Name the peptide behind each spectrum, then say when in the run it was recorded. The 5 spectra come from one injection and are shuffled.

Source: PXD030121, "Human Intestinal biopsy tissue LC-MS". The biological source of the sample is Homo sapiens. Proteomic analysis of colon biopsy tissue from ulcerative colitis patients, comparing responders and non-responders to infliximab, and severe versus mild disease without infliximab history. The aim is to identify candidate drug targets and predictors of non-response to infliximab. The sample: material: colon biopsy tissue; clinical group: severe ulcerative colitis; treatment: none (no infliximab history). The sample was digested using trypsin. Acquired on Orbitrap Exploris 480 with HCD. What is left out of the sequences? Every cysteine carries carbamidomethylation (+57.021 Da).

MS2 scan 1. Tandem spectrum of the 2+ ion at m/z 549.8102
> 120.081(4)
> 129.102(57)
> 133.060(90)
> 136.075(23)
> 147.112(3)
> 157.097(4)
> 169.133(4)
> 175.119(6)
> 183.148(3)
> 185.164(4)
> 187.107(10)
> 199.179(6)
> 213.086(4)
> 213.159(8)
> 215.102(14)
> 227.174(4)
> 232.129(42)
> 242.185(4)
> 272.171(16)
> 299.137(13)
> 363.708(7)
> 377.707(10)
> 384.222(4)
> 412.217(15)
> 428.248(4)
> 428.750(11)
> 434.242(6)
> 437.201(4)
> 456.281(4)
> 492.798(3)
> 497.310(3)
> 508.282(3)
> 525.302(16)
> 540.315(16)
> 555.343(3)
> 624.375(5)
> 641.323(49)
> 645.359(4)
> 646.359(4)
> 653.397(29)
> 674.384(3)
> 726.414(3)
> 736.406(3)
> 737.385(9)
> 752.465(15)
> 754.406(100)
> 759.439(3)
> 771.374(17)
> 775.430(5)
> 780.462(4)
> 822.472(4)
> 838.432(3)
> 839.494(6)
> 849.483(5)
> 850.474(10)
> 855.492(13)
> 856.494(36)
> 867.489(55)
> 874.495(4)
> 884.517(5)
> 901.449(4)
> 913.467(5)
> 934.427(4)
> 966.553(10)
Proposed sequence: DVKPSNILVN, 95%
Peak labels: b7 at 754.406, y1 at 133.060, b8 at 867.489, b6 at 641.323, y2 at 232.129, int. PSNIL at 525.302, int. PSNI at 412.217, b2 at 215.102, b7++ at 377.707, b9 at 966.553, a2 at 187.107, b7-NH3 at 737.385, int. LV at 213.159, int. IL-CO at 199.179, a8 at 839.494, b8-H2O at 849.483, y8 at 884.517, int. IL at 227.174, int. LV-CO at 185.164, int. SNIL at 428.248, a7 at 726.414
Recorded at 36.7 min

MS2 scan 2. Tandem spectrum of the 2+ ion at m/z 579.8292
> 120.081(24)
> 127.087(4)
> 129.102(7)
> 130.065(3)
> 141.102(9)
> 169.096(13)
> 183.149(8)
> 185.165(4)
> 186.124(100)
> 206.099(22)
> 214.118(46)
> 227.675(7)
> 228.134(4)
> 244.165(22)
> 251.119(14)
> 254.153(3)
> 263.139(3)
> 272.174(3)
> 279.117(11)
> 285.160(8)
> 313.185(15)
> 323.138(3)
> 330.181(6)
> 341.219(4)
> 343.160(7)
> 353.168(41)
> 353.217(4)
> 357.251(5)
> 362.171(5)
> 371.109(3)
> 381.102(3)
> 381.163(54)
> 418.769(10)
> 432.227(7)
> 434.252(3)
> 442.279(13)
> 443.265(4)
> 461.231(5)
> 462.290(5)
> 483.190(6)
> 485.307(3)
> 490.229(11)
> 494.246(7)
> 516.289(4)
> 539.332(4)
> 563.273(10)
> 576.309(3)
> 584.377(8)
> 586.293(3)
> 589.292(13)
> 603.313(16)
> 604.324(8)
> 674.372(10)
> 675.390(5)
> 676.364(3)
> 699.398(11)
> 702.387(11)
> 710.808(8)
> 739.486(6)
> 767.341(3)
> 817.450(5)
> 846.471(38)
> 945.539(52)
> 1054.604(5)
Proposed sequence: NVVFDVQIPK, 99%
Peak labels: a2 at 186.124, y8 at 945.539, b2 at 214.118, y7 at 846.471, imm F at 120.081, y2 at 244.165, b3 at 313.185, y6 at 699.398, int. FDVQ at 490.229, y5 at 584.377, y1-H2O at 129.102, int. DVQ at 343.160, int. VFD at 362.171, y3 at 357.251, int. VQI at 341.219, int. VQ at 228.134, y4 at 485.307
Recorded at 62.6 min

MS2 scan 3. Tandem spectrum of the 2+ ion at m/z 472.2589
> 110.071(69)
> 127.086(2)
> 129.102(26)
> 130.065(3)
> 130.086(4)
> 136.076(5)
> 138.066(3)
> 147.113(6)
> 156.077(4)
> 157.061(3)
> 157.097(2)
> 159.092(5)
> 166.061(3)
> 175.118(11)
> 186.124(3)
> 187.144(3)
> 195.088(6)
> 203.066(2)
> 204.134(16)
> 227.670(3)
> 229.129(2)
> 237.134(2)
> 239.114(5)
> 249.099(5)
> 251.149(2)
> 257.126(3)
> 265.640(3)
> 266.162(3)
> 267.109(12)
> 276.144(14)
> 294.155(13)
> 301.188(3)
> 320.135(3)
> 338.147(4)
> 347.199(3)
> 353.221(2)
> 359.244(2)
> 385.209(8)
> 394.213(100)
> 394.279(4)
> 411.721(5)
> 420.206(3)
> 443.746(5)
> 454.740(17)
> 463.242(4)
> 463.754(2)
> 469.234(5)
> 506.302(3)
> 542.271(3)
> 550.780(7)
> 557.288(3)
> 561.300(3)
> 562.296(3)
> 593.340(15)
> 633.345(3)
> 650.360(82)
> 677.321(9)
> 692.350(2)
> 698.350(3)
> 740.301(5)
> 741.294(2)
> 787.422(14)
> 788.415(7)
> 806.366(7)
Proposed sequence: GVHGSFLAR, 99%
Peak labels: y7++ at 394.213, y6 at 650.360, imm H at 110.071, a2 at 129.102, y5 at 593.340, y7 at 787.422, b3-H2O at 276.144, b3 at 294.155, y1 at 175.118, int. HG at 195.088, y8++ at 443.746, a3 at 266.162, y4 at 506.302, b7 at 698.350, int. VH at 237.134, y3 at 359.244, y2-NH3 at 229.129, b2 at 157.097
Recorded at 15.3 min

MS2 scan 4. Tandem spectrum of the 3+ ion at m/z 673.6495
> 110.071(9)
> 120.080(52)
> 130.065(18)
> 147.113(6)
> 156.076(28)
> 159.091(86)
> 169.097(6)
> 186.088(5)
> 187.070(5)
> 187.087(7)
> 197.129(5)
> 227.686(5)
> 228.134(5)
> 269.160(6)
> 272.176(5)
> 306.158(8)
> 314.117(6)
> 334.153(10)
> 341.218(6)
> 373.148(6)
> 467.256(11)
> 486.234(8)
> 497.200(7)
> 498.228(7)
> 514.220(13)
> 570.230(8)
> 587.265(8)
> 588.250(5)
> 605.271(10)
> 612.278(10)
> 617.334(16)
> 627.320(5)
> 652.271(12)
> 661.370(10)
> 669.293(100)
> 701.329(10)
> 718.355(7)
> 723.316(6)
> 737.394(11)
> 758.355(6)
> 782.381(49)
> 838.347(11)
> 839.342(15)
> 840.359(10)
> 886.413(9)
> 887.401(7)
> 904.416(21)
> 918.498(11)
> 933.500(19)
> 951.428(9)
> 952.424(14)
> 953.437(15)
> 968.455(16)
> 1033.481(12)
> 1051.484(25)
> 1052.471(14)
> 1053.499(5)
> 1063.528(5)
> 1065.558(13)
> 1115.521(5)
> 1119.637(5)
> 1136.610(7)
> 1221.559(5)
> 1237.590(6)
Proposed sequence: QGFGSQLGEFWLGNDNIH, 99%
Peak labels: y6 at 669.293, imm W at 159.091, imm F at 120.080, y7 at 782.381, y1 at 156.076, b10 at 1051.484, b9 at 904.416, y8 at 968.455, y6-NH3 at 652.271, b10-H2O at 1033.481, b6 at 605.271, y5 at 612.278, int. FW at 334.153, b7-NH3 at 701.329, imm H at 110.071, y8-NH3 at 951.428, b9-H2O at 886.413, int. FW-CO at 306.158, b6-H2O at 587.265, b7 at 718.355, y4 at 498.228, b9-NH3 at 887.401, b8-NH3 at 758.355, y2 at 269.160, b4-NH3 at 373.148, int. GE at 187.070, int. NI at 228.134, y9 at 1115.521, b2 at 186.088, b6-NH3 at 588.250
Recorded at 79.0 min

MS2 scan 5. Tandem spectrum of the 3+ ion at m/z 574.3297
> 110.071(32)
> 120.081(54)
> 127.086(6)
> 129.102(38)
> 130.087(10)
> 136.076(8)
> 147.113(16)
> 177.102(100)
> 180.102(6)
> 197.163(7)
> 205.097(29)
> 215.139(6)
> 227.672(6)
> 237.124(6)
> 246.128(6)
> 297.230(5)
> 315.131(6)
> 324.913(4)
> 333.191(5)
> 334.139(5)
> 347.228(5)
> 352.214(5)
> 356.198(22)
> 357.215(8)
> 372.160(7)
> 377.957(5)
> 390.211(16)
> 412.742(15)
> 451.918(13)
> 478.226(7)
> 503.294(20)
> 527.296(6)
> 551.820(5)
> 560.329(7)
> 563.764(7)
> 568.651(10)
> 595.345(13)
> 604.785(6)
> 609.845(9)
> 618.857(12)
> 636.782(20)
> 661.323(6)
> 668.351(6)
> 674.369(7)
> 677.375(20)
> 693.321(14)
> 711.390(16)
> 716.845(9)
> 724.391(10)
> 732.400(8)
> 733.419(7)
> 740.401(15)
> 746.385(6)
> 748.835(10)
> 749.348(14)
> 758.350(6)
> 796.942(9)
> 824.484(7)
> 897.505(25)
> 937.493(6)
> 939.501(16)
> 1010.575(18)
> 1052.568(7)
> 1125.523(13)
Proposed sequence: KLN(deam)QALLDLHALGSAR, 95%
Peak labels: imm H at 110.071, b8 at 897.505, y7++ at 356.198, y5 at 503.294, b9 at 1010.575, y9 at 939.501, y7 at 711.390, y4 at 390.211, y8++ at 412.742, y14++ at 740.401, y12++ at 618.857, precursor-NH3+++ at 568.651, y15++ at 796.942, b11++ at 609.845, b3 at 357.215, y13-NH3++ at 674.369, y8 at 824.484, int. N(deam)QA at 315.131, y3 at 333.191
Recorded at 55.0 min